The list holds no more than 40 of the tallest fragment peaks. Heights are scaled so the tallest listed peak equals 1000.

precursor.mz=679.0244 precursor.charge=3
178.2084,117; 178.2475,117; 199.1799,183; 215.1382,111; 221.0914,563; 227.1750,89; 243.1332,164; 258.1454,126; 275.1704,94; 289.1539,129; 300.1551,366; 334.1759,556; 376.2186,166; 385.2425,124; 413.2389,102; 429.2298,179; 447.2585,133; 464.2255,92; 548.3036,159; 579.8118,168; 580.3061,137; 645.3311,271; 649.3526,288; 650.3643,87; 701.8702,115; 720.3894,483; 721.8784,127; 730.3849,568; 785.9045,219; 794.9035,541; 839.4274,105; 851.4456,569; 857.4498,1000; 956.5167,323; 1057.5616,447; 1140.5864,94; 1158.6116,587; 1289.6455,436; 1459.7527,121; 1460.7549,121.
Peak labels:
  275.1704 y2
  376.2186 y3
  548.3036 y5
  649.3526 y6
  720.3894 y7
  857.4498 y8
  429.2298 y8^2
  956.5167 y9
  1057.5616 y10
  1158.6116 y11
  579.8118 y11^2
  1289.6455 y12
  645.3311 y12^2
  701.8702 y13^2
  1459.7527 y14
  730.3849 y14^2
  851.4456 y16^2
  221.0914 b2
  334.1759 b3
  447.2585 b4
  794.9035 b15^2
  258.1454 y2-NH3
  839.4274 y8-H2O
  1140.5864 y11-H2O
  721.8784 y14-NH3^2
  785.9045 b15-H2O^2
  199.1799 int. IL-CO
  215.1382 int. LE-CO
  227.1750 int. IL
  243.1332 int. LE
  300.1551 int. LEG
  413.2389 int. GILE
  1460.7549 y14 M+1
Peptide: YGILEGLMTTVHATTATQK
Posterior probability: 0.99
Other candidates: nothing close
Formula: C89H147N23O29S; Calculated monoisotopic mass: 2034.0456 Da; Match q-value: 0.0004

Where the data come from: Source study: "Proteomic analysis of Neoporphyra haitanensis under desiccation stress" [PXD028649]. The specimen is from Pyropia haitanensis. The peptides result from digestion with trypsin. Instrument: Orbitrap Fusion Lumos, HCD.